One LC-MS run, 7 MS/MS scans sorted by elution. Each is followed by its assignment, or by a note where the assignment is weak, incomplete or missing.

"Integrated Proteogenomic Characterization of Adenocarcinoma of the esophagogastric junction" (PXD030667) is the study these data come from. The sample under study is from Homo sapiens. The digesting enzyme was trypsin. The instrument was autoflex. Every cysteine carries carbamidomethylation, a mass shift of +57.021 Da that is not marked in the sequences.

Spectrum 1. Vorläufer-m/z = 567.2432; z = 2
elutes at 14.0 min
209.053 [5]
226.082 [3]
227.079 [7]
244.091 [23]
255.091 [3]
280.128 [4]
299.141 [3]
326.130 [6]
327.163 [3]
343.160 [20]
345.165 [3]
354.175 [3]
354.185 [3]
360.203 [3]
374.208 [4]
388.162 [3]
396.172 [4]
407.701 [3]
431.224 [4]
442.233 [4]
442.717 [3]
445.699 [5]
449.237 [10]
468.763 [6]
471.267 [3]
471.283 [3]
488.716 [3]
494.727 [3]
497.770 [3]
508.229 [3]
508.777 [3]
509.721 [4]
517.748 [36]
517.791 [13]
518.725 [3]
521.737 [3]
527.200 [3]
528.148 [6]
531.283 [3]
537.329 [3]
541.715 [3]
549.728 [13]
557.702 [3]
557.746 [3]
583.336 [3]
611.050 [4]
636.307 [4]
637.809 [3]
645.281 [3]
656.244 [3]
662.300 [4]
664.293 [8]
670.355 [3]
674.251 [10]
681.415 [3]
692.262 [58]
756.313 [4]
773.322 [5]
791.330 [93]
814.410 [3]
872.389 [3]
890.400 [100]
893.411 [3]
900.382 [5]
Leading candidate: DQVVY[+79.9663]GSGTK (highly likely)
Explained intensity: 62%
Annotation: 226.082: b2-18 | 244.091: b2 | 326.130: b3-17 | 343.160: b3 | 374.208: y4-18 | 396.172: y7(2+) | 431.224: y5-18 | 442.233: b4 | 445.699: y8(2+) | 449.237: y5 | 674.251: y6-18 | 692.262: y6 | 773.322: y7-18 | 791.330: y7 | 872.389: y8-18 | 890.400: y8

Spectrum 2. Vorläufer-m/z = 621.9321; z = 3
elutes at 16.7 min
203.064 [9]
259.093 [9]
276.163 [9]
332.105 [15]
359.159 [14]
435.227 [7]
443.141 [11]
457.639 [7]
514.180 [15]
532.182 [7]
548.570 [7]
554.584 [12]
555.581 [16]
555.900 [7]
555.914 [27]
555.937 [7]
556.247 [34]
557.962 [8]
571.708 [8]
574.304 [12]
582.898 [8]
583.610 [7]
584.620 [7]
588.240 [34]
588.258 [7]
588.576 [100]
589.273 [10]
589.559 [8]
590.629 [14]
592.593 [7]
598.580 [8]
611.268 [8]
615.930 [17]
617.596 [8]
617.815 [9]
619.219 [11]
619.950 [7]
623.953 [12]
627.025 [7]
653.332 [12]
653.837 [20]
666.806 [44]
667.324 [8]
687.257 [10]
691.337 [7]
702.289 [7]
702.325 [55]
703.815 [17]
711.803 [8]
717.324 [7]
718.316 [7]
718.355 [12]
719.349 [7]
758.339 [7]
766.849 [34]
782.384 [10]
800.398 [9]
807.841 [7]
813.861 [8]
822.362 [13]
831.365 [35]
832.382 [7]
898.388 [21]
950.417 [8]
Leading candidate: SDEEASPLHPACS[+79.9663]QKK (highly likely)
Explained intensity: 40%
Annotation: 203.064: b2 | 332.105: b3 | 443.141: b4-18 | 514.180: b5-18 | 532.182: b5 | 554.584: y14(3+) | 574.304: y10-98(2+) | 589.273: p-98(3+) | 615.930: p-18(3+) | 617.815: y11-98(2+) | 619.219: b6 | 653.332: y12-98(2+) | 666.806: y11(2+) | 702.325: y12(2+) | 758.339: y13-17(2+) | 766.849: y13(2+) | 782.384: y14-98(2+) | 800.398: y7-98 | 822.362: y14-18(2+) | 831.365: y14(2+) | 898.388: y7

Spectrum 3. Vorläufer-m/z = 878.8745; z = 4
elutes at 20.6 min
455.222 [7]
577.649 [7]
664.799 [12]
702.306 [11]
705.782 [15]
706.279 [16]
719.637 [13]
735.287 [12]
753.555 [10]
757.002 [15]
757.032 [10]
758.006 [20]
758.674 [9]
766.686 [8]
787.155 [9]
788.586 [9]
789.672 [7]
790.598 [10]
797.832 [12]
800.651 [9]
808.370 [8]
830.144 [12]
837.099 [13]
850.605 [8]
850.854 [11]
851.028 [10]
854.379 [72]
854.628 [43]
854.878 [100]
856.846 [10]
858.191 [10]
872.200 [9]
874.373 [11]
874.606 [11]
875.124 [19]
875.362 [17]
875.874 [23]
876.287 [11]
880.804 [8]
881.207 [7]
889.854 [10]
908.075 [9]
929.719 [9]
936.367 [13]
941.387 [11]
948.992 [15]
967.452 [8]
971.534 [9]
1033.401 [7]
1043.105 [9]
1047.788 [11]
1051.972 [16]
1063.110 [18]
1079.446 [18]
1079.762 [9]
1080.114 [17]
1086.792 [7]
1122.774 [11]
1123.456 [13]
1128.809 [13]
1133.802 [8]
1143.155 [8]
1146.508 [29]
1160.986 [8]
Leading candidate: LGSAS[+79.9663]SSHGSIQESHKASRDPS[+79.9663]PIQDGNEDMK (less likely); or LGSASS[+79.9663]SHGSIQESHKASRDPS[+79.9663]PIQDGNEDMK (less likely); or LGS[+79.9663]ASSSHGSIQESHKASRDPS[+79.9663]PIQDGNEDMK (less likely); or LGSASSS[+79.9663]HGSIQESHKASRDPS[+79.9663]PIQDGNEDMK (less likely)
Positional isomers that this scan does not fully resolve.
Annotation for the leading candidate: 702.306: y18(3+) | 705.782: y12(2+) | 706.279: y12(2+) isotope | 789.672: b22(3+) | 850.605: y31(4+) | 850.854: y31(4+) isotope | 854.379: p-98(4+) | 854.628: p-98(4+) isotope | 854.878: p-98(4+) 2nd isotope | 874.373: p-18(4+) | 874.606: p-17(4+) | 875.874: y15-18(2+) | 936.367: y8 | 1051.972: b20(2+) | 1122.774: b31(3+) | 1133.802: y31(3+) | 1146.508: y10 | 1160.986: y20(2+)

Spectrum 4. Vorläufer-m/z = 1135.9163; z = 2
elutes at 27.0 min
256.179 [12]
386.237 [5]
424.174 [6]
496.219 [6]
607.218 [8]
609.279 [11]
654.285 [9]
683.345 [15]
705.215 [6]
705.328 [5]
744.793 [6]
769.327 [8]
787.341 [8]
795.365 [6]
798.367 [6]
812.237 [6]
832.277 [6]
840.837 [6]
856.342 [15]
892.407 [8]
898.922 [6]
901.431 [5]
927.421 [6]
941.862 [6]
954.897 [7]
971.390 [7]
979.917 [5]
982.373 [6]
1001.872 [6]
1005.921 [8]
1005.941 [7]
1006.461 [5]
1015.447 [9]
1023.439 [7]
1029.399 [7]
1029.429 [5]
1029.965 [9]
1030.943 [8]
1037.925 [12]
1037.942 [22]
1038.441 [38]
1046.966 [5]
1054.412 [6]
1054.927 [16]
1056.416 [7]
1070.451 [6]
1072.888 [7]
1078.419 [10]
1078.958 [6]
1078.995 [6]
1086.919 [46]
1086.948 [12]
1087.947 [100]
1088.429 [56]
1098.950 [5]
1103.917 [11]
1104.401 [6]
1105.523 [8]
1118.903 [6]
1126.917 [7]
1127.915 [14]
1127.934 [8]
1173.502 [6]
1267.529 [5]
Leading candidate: RVS[+79.9663]S[+79.9663]DEEHTVDSCISDM[+15.9949]K (highly likely)
Explained intensity: 19%
Annotation: 256.179: b2 | 496.219: y4 | 607.218: b5-98 | 705.215: b5 | 705.328: y6-64 | 769.327: y6 | 856.342: y7 | 971.390: y8 | 1006.461: y9-64 | 1070.451: y9 | 1086.919: p-98(2+) | 1126.917: p-18(2+)

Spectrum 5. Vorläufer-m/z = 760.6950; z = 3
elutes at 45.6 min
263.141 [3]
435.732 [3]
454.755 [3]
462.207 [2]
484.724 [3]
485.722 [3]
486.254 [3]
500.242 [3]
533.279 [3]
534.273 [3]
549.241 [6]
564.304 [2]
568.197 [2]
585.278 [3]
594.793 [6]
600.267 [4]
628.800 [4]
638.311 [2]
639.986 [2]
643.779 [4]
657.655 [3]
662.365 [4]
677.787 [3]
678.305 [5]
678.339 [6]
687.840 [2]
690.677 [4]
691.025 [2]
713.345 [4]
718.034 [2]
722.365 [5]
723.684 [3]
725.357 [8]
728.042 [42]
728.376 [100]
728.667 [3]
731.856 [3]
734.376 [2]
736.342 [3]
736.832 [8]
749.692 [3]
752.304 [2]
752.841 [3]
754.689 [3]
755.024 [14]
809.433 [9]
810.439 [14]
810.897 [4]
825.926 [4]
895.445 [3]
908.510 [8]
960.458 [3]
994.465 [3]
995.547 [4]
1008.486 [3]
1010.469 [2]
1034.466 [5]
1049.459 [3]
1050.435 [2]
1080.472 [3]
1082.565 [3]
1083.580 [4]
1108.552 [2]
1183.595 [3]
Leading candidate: LVS[+79.9663]NHSLHETSSVFVDSLTK (about even); or LVSNHS[+79.9663]LHETSSVFVDSLTK (about even)
Positional isomers that this scan does not fully resolve.
Annotation for the leading candidate: 435.732: b8-98(2+) | 454.755: y8(2+) | 484.724: b8(2+) | 500.242: b9-98(2+) | 533.279: b5-98 | 549.241: b9(2+) | 662.365: y6 | 677.787: b12-18(2+) | 725.357: y13(2+) | 728.042: p-98(3+) | 728.376: p-98(3+) isotope | 736.342: b13(2+) | 754.689: p-18(3+) | 755.024: p-17(3+) | 809.433: y7 | 908.510: y8 | 995.547: y9 | 1034.466: y18(2+) | 1080.472: b9-17 | 1082.565: y10 | 1183.595: y11

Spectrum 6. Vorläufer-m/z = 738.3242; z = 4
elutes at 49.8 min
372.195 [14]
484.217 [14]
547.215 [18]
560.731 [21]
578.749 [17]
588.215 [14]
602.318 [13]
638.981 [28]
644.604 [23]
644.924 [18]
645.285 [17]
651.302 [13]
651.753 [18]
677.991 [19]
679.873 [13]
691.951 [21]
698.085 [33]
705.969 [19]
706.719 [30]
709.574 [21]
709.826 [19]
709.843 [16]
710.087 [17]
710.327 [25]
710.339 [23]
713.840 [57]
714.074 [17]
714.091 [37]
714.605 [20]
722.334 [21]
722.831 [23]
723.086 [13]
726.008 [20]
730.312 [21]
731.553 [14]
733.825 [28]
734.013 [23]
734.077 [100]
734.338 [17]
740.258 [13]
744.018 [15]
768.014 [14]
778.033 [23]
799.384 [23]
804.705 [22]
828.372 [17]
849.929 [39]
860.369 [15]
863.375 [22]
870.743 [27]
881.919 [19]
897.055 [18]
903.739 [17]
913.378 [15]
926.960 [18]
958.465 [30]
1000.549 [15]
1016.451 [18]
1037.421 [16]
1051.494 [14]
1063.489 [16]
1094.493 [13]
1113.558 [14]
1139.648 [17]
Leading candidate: DKQS[+79.9663]PSQANGCSDHRPIDILEM[+15.9949]LSR (about even)
Annotation: 372.195: b3 | 547.215: b10(2+) | 638.981: y16(3+) | 651.302: y5 | 679.873: y11(2+) | 691.951: b18(3+) | 709.574: y24(4+) | 709.826: y24(4+) isotope | 713.840: p-98(4+) | 714.091: p-98(4+) isotope | 722.334: p-64(4+) | 733.825: p-18(4+) | 734.077: p-17(4+) | 804.705: y21(3+) | 860.369: y22(3+) | 897.055: b23(3+) | 1037.421: b18(2+)

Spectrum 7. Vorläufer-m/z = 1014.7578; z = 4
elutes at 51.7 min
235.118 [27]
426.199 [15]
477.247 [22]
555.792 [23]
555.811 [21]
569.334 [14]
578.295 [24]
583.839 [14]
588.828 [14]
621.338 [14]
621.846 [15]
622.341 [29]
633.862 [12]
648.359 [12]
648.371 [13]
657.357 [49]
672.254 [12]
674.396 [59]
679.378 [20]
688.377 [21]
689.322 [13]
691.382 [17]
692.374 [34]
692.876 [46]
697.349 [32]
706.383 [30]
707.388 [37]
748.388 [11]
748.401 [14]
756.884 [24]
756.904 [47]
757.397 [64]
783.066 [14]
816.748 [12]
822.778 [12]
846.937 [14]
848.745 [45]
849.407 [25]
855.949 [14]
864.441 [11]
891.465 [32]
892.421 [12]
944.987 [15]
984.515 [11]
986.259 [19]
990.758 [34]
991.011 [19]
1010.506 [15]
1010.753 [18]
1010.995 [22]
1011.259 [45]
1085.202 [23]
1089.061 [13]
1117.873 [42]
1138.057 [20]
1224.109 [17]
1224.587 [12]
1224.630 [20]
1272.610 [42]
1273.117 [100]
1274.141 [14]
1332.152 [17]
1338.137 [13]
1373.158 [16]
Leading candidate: HPELTKPPPLMAAEPTAPLSHSASSDPADRLS[+79.9663]PFLAAR (highly likely)
Explained intensity: 54%
Annotation: 235.118: b2 | 477.247: b4 | 555.792: y9(2+) | 555.811: b10(2+) | 578.295: b5 | 621.338: b11(2+) | 648.359: y12-98(2+) | 674.396: y6 | 688.377: b6-18 | 692.374: b13(2+) | 692.876: b13(2+) isotope | 697.349: y12(2+) | 706.383: b6 | 748.388: b14-17(2+) | 756.904: b14(2+) | 846.937: b16-18(2+) | 848.745: y24(3+) | 855.949: b16(2+) | 891.465: b17(2+) | 1010.506: p-17(4+) | 1010.753: p-17(4+) isotope | 1010.995: p-17(4+) 2nd isotope | 1085.202: y31(3+) | 1089.061: y21-98(2+) | 1138.057: y21(2+) | 1224.109: y23(2+) | 1224.630: b11-17 | 1272.610: y24(2+) | 1273.117: y24(2+) isotope | 1332.152: b26(2+)